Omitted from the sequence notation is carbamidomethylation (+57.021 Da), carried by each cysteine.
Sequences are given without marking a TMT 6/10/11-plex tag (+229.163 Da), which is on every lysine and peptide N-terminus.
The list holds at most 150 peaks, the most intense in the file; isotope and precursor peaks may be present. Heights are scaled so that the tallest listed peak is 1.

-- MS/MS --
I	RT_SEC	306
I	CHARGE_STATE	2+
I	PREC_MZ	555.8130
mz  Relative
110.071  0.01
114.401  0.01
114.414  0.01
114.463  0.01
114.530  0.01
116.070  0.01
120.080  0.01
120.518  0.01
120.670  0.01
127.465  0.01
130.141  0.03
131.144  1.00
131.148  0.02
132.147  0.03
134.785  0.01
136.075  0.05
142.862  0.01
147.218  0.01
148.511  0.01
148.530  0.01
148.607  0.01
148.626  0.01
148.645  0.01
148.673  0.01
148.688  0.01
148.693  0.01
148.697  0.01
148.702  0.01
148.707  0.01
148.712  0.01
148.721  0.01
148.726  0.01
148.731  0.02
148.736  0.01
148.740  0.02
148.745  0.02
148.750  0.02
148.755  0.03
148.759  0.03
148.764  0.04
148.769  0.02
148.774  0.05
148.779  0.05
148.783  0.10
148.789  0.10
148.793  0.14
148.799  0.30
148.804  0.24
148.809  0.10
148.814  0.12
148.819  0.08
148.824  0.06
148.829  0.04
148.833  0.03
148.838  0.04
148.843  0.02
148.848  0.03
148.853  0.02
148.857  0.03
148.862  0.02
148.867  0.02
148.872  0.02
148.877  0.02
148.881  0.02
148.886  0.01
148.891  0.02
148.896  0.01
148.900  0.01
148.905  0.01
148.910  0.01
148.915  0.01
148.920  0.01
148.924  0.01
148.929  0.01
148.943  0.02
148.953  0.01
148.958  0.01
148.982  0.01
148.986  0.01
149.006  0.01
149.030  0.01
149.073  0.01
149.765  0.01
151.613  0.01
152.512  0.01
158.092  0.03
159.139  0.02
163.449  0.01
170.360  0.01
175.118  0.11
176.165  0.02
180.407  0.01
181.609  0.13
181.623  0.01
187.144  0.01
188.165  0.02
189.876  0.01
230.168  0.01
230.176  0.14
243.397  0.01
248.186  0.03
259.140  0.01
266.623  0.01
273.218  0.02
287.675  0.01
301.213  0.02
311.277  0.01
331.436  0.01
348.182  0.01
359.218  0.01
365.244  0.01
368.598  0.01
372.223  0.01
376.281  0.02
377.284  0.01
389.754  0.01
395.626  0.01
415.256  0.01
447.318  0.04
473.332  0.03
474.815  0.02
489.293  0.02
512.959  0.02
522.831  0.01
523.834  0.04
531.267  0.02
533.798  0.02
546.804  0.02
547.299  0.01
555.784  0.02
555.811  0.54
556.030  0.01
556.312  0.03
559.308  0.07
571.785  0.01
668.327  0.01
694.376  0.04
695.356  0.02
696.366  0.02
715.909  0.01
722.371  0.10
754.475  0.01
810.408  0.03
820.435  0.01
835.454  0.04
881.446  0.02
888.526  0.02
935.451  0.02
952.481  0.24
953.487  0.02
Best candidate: ANSGYLTR, 0.75
Assignments: y1 175.12, y6 696.37, y7 810.41, b1 301.21, b2 415.26, b4 559.31, b5 722.37, b6 835.45, y1-NH3 158.09, y2-NH3 259.14, y3-NH3 372.22, a1 273.22, a5 694.38, precursor-H2O 2+ 546.80, precursor 2+ 555.81, immonium Y 136.08, reporter ion 130.14, reporter ion 131.14, reporter ion 131.15, reporter ion isotope 132.15, precursor 2+ isotope 556.31

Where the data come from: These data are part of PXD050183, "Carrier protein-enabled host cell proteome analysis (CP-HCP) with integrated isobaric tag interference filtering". Derived from Escherichia coli. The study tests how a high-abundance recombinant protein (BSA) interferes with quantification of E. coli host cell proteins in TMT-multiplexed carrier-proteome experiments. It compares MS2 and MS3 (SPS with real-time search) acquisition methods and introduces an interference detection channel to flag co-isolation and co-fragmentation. Sample conditions: strain: DH5-alpha; material: cell lysate digest; medium: LB broth. Digestion protease: trypsin. Tandem mass spectra were obtained on Orbitrap Fusion by means of HCD fragmentation.